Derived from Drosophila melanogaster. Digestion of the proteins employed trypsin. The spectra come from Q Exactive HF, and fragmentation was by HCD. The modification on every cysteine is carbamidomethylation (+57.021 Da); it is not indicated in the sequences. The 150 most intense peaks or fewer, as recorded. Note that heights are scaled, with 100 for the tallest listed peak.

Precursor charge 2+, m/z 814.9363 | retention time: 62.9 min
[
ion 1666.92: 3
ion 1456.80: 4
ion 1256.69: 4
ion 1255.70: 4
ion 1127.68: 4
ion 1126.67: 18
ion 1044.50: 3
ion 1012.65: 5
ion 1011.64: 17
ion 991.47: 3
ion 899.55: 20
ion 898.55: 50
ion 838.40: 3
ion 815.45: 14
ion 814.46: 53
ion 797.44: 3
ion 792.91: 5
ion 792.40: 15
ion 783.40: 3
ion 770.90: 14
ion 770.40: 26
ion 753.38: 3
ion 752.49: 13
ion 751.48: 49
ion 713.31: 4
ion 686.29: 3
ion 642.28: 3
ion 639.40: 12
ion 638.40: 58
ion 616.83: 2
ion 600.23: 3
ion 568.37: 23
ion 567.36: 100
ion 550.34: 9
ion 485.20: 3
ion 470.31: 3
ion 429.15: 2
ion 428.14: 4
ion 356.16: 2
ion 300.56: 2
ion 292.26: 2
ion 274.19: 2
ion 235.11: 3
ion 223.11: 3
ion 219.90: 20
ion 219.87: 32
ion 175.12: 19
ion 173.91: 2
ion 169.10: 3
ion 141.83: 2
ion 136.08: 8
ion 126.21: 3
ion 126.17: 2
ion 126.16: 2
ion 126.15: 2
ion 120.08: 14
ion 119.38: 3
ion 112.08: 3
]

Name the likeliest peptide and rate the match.
* ATGGSEDLFLAPPVVR: 99%

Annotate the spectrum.
120.08 imm(F), 169.10 internal AP, 175.12 y1+, 274.19 y2+, 356.16 b5-H2O+, 470.31 y4+, 485.20 b6-H2O+, 550.34 y5-NH3+, 567.36 y5+, 568.37 y5+ iso1, 600.23 b7-H2O+, 638.40 y6+, 639.40 y6+ iso1, 713.31 b8-H2O+, 751.48 y7+, 752.49 y7+ iso1, 898.55 y8+, 899.55 y8+ iso1, 991.47 b10+, 1011.64 y9+, 1044.50 b11-H2O+, 1126.67 y10+, 1127.68 y10+ iso1, 1255.70 y11+, 1256.69 y11+ iso1

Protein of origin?
Myomesin and myosin binding protein (MnM, Q9VZT8), residues 1211 to 1226.

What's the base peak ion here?
m/z 567.36, ion y5+, the last 5 residues (PPVVR), charge 1+.

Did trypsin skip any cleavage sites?
Zero missed sites.

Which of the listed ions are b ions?
b10.